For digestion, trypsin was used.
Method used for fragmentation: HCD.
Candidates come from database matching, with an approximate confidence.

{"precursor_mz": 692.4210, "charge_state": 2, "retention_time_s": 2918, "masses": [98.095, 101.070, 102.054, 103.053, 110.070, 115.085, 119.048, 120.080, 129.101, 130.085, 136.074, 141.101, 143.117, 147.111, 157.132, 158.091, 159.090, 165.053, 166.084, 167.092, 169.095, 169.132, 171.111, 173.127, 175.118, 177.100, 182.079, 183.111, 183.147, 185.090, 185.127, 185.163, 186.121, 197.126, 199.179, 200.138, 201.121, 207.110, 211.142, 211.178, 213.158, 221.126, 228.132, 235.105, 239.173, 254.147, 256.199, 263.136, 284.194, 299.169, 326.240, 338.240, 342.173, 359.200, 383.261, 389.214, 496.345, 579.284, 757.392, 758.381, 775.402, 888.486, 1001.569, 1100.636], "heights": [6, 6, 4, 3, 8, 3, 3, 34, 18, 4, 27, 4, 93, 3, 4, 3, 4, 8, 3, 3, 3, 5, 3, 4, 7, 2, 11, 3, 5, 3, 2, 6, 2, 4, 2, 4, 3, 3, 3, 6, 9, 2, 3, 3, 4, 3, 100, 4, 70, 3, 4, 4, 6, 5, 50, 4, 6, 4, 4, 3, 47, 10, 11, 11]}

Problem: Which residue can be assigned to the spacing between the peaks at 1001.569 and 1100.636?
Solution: The match is valine (V): gap 99.067, residue mass 99.068.

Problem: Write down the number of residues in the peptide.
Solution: Its length is 12 residues.

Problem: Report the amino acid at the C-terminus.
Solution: Residue: arginine (R).

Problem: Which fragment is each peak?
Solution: 175.118 -> y1 +R; 359.200 -> y3 +PS; 579.284 -> y5 +GY; 775.402 -> y7 +PV; 888.486 -> y8 +L; 1001.569 -> y9 +L; 1100.636 -> y10 +V; 171.111 -> b1 +[Carbamidomethyl]-L; 284.194 -> b2 +L; 383.261 -> b3 +V; 496.345 -> b4 +L; 158.091 -> y1-NH3; 342.173 -> y3-NH3; 757.392 -> y7-H2O; 758.381 -> y7-NH3; 143.117 -> a1; 256.199 -> a2; 169.132 -> int PV-CO; 183.147 -> int LP-CO; 185.090 -> int PS; 185.163 -> int LV-CO; 197.126 -> int PV; 211.142 -> int LP; 213.158 -> int LV; 254.147 -> int PVG; 326.240 -> int LVL; 136.074 -> Y immonium

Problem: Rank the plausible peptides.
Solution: [Carbamidomethyl]-LLVLLPVGYPSR - 0.90

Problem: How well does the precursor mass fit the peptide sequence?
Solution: The calculated m/z equals 692.4216; accordingly, the error equals -0.8 ppm.